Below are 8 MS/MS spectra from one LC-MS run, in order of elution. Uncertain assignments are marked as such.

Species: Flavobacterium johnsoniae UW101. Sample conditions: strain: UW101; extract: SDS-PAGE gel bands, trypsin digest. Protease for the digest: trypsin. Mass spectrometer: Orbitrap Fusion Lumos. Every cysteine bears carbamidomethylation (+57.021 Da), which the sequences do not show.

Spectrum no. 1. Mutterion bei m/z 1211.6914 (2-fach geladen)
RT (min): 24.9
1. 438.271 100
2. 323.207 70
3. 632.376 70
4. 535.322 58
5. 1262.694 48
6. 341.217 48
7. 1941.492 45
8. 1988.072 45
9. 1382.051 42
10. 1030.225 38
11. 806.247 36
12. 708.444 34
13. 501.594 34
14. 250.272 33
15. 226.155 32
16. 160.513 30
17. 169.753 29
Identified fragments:
  341.217 y3+ +PPK
  438.271 y4+ +P
  535.322 y5+ +P
  632.376 y6+ +P
  1262.694 y12+
  226.155 y2-H2O+
  323.207 y3-H2O+
Proposed sequence: LPPKPKEEIKPNQPPPPPPPPK (about even)
Neutral mass: 2421.368 Da

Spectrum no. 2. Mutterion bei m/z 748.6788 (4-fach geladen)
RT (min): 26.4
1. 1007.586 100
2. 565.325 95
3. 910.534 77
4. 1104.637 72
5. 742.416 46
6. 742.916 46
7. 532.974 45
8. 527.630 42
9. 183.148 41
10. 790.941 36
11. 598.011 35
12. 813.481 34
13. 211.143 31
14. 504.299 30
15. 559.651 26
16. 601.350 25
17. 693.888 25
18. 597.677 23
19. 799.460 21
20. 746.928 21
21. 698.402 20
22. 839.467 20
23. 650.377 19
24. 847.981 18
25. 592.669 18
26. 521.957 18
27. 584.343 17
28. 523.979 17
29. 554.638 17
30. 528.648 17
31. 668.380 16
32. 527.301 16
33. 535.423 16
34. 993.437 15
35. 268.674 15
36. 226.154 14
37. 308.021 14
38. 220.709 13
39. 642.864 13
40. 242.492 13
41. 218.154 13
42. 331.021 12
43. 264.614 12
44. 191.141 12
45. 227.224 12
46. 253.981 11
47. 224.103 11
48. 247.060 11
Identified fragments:
  813.481 y7+
  910.534 y8+ +P
  1007.586 y9+ +P
  504.299 y9++
  1104.637 y10+ +P
  601.350 y11++ +P
  698.402 y13++ +PP
  746.928 y14++ +P
  211.143 b2+ +LP
  532.974 b14+++
  565.325 b15+++ +P
  597.677 b16+++ +P
  183.148 a2+
  226.154 int(PK)
  598.011 b16+++ isotope
Proposed sequence: LPPKPKEEIKPNQPPPPPPPPKVDQVK (highly likely)
Calculated monoisotopic mass: 2990.6957 Da; Error: -3.2 ppm; Backbone bonds with an ion: 9 of 26; Neutral mass: 2990.686 Da

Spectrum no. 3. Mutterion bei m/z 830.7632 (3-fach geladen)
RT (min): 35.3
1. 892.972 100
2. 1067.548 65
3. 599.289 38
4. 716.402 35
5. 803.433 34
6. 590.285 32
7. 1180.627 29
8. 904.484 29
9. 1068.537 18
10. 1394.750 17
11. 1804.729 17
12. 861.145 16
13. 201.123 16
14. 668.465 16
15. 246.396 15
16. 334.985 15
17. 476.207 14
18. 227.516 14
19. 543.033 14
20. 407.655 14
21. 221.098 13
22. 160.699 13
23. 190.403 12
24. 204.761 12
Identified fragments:
  716.402 y7+
  803.433 y8+ +S
  904.484 y9+ +T
  1067.548 y10+ +Y
  1180.627 y11+ +I
  1394.750 y13+ +TI
  599.289 b11++
  590.285 b11-H2O++
  201.123 int(SI)
Proposed sequence: KDSIHTDDLATIIYTSGTTGRPK (highly likely)
Calculated monoisotopic mass: 2489.2762 Da; Error: -3.4 ppm; Backbone bonds with an ion: 7 of 22; Neutral mass: 2489.268 Da

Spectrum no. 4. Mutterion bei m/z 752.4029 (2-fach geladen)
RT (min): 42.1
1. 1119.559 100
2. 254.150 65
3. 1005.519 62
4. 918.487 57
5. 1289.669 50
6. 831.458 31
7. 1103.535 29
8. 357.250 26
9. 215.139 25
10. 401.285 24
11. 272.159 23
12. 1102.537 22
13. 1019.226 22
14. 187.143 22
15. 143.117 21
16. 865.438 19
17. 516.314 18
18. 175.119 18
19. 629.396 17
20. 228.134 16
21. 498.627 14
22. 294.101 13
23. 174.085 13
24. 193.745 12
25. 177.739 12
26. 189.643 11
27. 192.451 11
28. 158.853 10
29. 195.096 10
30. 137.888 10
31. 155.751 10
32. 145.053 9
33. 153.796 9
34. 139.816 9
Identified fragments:
  175.119 y1+ +R
  401.285 y3+ +LL
  516.314 y4+ +D
  629.396 y5+ +L
  831.458 y7+ +SD
  918.487 y8+ +S
  1005.519 y9+ +S
  1119.559 y10+ +N
  1289.669 y12+ +GI
  215.139 b2+ +IT
  272.159 b3+ +G
  1102.537 y10-NH3+
  254.150 b3-H2O+
  187.143 a2+
  228.134 int(IN)
  1103.535 y10-NH3+ isotope
Proposed sequence: ITGINSSSDLDLLR (almost certain)
Calculated monoisotopic mass: 1502.7940 Da; Error: -1.9 ppm; Backbone bonds with an ion: 10 of 13; Neutral mass: 1502.791 Da

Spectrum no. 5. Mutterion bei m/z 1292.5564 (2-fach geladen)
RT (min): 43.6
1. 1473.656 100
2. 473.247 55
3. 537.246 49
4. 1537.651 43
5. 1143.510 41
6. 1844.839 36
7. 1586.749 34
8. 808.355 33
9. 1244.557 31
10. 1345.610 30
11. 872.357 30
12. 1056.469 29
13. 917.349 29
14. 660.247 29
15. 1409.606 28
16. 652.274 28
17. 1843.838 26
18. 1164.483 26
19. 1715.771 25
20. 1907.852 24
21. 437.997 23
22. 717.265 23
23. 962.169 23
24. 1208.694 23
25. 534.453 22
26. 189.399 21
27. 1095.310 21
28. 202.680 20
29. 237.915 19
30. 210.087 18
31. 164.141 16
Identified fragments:
  537.246 y5+
  652.274 y6+ +D
  872.357 y8+ +GY
  1409.606 y13+
  1537.651 y15+ +GA
  1907.852 y19+
  473.247 y5-CH4SO+
  808.355 y8-CH4SO+
  1143.510 y11-CH4SO+
  1244.557 y12-CH4SO+
  1345.610 y13-CH4SO+
  1473.656 y15-CH4SO+
  1586.749 y16-CH4SO+
  1843.838 y19-CH4SO+
  660.247 b6-NH3+
  717.265 b7-NH3+
  917.349 b9-NH3+
  1844.839 y19-CH4SO+ isotope
Proposed sequence: GTICNMGAEIGATTSTFGYDASM[Oxidation]GR (highly likely)
Calculated monoisotopic mass: 2583.1040 Da; Error: -2.2 ppm; Backbone bonds with an ion: 6 of 24; Neutral mass: 2583.098 Da

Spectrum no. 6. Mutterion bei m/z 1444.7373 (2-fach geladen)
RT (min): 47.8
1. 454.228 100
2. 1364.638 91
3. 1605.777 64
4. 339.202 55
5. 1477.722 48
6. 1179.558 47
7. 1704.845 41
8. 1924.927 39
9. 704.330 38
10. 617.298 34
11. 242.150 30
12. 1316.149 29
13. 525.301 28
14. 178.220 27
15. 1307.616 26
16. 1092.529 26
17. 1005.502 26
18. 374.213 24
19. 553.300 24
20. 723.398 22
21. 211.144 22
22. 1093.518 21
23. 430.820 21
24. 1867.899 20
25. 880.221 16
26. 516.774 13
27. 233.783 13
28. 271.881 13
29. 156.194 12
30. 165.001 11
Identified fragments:
  374.213 y3+ +AQR
  617.298 y6+ +GGE
  704.330 y7+ +S
  1005.502 y10+ +STL
  1092.529 y11+ +S
  1179.558 y12+ +S
  1307.616 y13+ +Q
  1364.638 y14+ +G
  1477.722 y15+ +L
  1605.777 y16+ +Q
  1704.845 y17+ +V
  1867.899 y18+ +Y
  1924.927 y19+ +G
  242.150 b2+ +LQ
  339.202 b3+ +P
  211.144 int(PL)
  454.228 int(PLQD)
  553.300 int(PLQDV)
Proposed sequence: LQPLQDVGLGYVQLGQSSSTLSGGEAQR (almost certain)
Calculated monoisotopic mass: 2887.4676 Da; Error: -2.6 ppm; Backbone bonds with an ion: 15 of 27; Neutral mass: 2887.460 Da

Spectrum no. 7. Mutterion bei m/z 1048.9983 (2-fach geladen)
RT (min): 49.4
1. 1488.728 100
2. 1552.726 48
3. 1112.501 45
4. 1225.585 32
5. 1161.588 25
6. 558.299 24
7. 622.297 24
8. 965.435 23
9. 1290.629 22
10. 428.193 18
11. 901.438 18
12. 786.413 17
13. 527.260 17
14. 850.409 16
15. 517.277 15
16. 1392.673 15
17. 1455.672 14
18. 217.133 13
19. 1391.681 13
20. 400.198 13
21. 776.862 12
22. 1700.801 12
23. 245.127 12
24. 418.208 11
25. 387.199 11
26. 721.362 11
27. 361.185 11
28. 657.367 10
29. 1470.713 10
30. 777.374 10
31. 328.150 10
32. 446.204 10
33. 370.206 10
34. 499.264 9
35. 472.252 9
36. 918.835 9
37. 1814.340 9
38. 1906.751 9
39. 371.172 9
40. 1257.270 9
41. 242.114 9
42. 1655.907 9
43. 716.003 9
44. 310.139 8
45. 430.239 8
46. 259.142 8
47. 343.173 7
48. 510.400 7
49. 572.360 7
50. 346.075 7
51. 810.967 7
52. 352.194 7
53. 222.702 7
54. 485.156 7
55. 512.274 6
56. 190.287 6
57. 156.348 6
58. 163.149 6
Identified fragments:
  622.297 y6+
  721.362 y7+ +V
  850.409 y8+ +E
  965.435 y9+ +D
  1112.501 y10+ +F
  1225.585 y11+ +L
  1455.672 y13+ +TE
  1552.726 y14+ +P
  776.862 y14++
  430.239 y4-CH4SO+
  558.299 y6-CH4SO+
  657.367 y7-CH4SO+
  786.413 y8-CH4SO+
  901.438 y9-CH4SO+
  1161.588 y11-CH4SO+
  1290.629 y12-CH4SO+
  1391.681 y13-CH4SO+
  1488.728 y14-CH4SO+
  527.260 b6-H2O+
  242.114 int(SGP)
  310.139 int(PTE-H2O)
  328.150 int(PTE)
  1392.673 y13-CH4SO+ isotope
Proposed sequence: VGSGPFPTELFDEVGATM[Oxidation]AR (highly likely)
Calculated monoisotopic mass: 2095.9885 Da; Error: -3.1 ppm; Backbone bonds with an ion: 8 of 19; Neutral mass: 2095.982 Da

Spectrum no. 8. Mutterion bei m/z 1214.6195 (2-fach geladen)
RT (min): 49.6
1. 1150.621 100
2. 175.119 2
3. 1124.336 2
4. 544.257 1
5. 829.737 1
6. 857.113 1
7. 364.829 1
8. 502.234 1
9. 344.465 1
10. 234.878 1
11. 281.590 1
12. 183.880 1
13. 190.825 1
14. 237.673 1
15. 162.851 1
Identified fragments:
  175.119 y1+ +R
  1150.621 y10+
Proposed sequence: EYQELM[Oxidation]NIKLALDVEIATYR (about even)
Neutral mass: 2427.224 Da